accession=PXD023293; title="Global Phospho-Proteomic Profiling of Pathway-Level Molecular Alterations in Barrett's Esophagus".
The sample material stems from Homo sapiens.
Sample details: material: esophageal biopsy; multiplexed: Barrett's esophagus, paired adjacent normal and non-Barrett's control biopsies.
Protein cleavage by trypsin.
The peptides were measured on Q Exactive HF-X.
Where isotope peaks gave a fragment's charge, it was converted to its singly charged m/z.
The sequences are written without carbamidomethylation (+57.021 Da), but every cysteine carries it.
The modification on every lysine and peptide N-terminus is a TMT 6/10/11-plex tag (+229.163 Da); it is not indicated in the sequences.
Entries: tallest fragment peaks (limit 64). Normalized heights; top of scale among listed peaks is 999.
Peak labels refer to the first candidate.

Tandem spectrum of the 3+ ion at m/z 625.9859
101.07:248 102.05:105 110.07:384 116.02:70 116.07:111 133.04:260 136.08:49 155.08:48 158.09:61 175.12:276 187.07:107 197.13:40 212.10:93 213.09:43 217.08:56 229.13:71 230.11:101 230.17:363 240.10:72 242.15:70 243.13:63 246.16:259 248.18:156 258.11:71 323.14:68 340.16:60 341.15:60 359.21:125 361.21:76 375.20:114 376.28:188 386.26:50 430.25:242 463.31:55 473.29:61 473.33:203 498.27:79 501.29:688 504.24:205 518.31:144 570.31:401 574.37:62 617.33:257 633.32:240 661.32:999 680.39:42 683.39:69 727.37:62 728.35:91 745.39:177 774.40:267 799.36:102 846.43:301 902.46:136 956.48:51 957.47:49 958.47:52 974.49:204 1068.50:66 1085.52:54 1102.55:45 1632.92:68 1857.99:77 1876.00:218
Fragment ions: 101.07 (imm Q), 102.05 (imm E), 133.04 (imm C(cam)), 158.09 (y1-17), 175.12 (y1), 212.10 (internal QT-18), 229.13 (y2-17), 230.11 (internal QT), 230.17 (cleaved tag), 242.15 (internal LQ), 243.13 (internal IE), 246.16 (y2), 359.21 (b1), 375.20 (y3), 430.25 (b2), 473.29 (a3), 501.29 (b3), 504.24 (y4), 617.33 (y5), 633.32 (a4), 661.32 (b4), 727.37 (y6-18), 728.35 (y6-17), 745.39 (y6), 774.40 (b5), 846.43 (y7), 902.46 (b6), 956.48 (y8-18), 957.47 (y8-17), 958.47 (y8-17 M+1), 974.49 (y8), 1085.52 (y9-17), 1102.55 (y9)
Putative peptide: EAACLQQTQIEEAR
Certainty: 0.99
Also possible: none found
Elemental formula: C74[13C]4H131N22[15N]O28S | Calculated monoisotopic mass: 1874.9359 Da | Precursor error: -0.0 ppm | Share of listed intensity explained: 66% | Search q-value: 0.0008 | Taxon: Homo sapiens | Residues the ladder does not order: none